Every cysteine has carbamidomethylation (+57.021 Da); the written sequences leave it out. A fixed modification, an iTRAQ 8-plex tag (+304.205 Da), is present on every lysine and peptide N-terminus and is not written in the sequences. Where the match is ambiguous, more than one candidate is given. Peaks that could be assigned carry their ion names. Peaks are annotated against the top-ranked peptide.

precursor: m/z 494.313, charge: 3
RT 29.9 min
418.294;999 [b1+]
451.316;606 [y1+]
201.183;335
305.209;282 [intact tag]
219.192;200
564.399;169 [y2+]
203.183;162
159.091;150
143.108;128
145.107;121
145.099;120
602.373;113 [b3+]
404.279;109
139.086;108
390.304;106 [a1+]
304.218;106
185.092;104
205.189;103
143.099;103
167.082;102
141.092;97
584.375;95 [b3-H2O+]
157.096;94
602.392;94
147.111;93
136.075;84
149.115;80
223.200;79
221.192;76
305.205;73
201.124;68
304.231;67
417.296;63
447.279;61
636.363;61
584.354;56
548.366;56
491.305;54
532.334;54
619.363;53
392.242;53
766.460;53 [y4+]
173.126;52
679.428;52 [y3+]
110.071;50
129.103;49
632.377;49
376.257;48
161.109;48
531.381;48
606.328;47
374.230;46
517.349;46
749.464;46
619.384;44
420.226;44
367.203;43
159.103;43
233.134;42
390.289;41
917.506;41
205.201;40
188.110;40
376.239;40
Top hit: IPSISDLK
Estimated confidence: very high
Formula: C53[13C]14H117N15[15N]2O19
Theoretical neutral mass: 1479.9122 Da
Share of listed intensity explained: 36%
Protein: Elongation factor G, mitochondrial (GFM1, A0ABI7WXX5)
Residues: 276-283
Taxon: Felis catus

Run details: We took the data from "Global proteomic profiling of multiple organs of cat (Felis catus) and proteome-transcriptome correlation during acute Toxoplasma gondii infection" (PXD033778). Species: Felis catus. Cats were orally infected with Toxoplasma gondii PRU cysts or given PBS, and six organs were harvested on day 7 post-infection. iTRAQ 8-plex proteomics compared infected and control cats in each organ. Sample conditions: time: 7 days post-infection. Cleavage enzyme: trypsin. MS/MS acquired on TripleTOF 5600.